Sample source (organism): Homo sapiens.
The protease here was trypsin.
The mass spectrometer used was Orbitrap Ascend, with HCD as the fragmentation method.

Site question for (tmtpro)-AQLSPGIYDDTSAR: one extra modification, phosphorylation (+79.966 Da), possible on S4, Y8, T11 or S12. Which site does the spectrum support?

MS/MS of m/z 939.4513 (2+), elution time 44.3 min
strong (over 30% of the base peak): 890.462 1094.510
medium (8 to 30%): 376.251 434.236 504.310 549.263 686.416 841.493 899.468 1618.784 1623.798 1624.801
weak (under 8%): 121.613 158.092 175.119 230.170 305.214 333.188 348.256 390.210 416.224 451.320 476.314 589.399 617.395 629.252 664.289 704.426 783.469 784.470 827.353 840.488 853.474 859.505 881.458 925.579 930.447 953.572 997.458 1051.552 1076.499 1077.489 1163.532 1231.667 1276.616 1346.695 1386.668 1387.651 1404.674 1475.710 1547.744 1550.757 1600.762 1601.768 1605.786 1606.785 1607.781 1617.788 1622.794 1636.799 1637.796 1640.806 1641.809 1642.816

The observation of y7 at 827.353, y9 at 997.458 and y10 at 1094.510 is consistent with S4 and inconsistent with Y8. Ion evidence (y4 at 434.236, y5 at 549.263 and y10 at 1094.510) fits S4, not T11. A fit to y4 at 434.236, y5 at 549.263 and y10 at 1094.510 is obtained with S4 and not with S12. The modification is on S4: (tmtpro)-AQLS(ph)PGIYDDTSAR.

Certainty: near certain
Interpreted peaks: 890.462 = p-H3PO4 2+, 1094.510 = y10, 686.416 = b4-H3PO4, 434.236 = y4, 549.263 = y5, 376.251 = b1, 504.310 = b2, 617.395 = b3, 827.353 = y7, 175.119 = y1, 1276.616 = y12-H3PO4, 1163.532 = y11-H3PO4, 1346.695 = b10-H3PO4, 348.256 = a1, 1076.499 = y10-H2O, 1231.667 = b9-H3PO4, 953.572 = b7-H3PO4, 1404.674 = y13-H3PO4, 305.214 = tag ion, 664.289 = y6, 930.447 = p-H2O 2+, 997.458 = y9, 476.314 = a2, 158.092 = y1-NH3, 416.224 = y4-H2O, 840.488 = b6-H3PO4, 333.188 = y3, 589.399 = a3, 1077.489 = y10-NH3, 783.469 = b5-H3PO4, 1051.552 = b7